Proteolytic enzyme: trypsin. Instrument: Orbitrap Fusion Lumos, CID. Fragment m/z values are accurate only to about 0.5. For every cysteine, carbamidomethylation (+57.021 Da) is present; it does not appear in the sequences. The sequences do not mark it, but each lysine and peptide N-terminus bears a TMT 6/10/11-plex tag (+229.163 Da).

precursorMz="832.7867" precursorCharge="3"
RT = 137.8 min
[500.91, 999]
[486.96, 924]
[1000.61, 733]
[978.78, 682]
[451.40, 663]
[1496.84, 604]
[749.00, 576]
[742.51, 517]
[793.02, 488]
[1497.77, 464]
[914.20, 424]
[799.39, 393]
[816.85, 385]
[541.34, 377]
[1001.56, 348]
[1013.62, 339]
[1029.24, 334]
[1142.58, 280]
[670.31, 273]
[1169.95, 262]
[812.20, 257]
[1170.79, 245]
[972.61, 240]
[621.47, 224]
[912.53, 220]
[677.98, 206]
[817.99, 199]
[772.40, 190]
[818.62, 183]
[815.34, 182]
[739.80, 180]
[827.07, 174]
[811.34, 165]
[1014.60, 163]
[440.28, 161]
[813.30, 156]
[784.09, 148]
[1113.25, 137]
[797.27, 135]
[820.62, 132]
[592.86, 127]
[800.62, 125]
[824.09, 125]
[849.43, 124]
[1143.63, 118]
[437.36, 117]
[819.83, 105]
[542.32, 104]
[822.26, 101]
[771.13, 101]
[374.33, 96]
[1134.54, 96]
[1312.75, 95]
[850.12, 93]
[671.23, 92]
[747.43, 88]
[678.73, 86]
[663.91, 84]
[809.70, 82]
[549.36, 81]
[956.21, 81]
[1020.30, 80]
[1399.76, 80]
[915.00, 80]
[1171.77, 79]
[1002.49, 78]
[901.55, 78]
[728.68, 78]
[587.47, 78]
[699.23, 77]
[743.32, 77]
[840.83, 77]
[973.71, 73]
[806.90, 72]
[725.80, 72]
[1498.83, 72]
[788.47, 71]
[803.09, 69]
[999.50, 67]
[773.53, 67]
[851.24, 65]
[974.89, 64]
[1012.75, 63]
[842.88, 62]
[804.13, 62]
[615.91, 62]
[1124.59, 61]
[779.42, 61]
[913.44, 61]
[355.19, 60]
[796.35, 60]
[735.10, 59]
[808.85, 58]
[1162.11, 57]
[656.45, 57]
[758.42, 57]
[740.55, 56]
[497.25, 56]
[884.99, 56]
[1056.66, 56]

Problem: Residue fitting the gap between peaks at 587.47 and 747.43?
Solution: Subtraction gives 159.96, which matches the residue mass of cysteine (C) with carbamidomethylation (160.03).

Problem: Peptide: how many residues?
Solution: 19 residues.

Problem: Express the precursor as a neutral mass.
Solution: 2495.338 Da, the result of (m/z minus 1.00728) times 3.

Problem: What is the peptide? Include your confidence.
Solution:
#1 KCPGVPSGLETLEETPAPR (0.99)

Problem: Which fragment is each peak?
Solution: 500.91 (b5^2+), 1000.61 (b5), 978.78 (b14^2+), 451.40 (b4^2+), 1496.84 (y14), 749.00 (y14^2+), 742.51 (b10^2+), 793.02 (b11^2+), 1497.77 (y14 M+1), 914.20 (b13^2+), 799.39 (y7), 541.34 (y5), 1001.56 (b5 M+1), 1013.62 (y9), 1029.24 (b15^2+), 1142.58 (y10), 670.31 (y6), 972.61 (a5), 621.47 (b8^2+), 912.53 (y8), 677.98 (b9^2+), 1014.60 (y9 M+1), 440.28 (y4), 784.09 (b11-H2O^2+), 1113.25 (b17^2+), 592.86 (b7^2+), 849.43 (b12^2+), 1143.63 (y10 M+1), 542.32 (y5 M+1), 374.33 (b2^2+), 1312.75 (y12), 671.23 (y6 M+1), 747.43 (b2), 549.36 (b6^2+), 1020.30 (b15-H2O^2+), 1399.76 (y13), 901.55 (b4), 587.47 (b1), 1124.59 (y10-H2O), 913.44 (y8 M+1)

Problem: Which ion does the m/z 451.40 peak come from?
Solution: That peak, m/z 451.40, is b4^2+: the first 4 residues (KCPG), charge 2+.

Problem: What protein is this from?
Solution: Sulfotransferase 1A1 (Sult1a1, P17988), residues 81 to 99.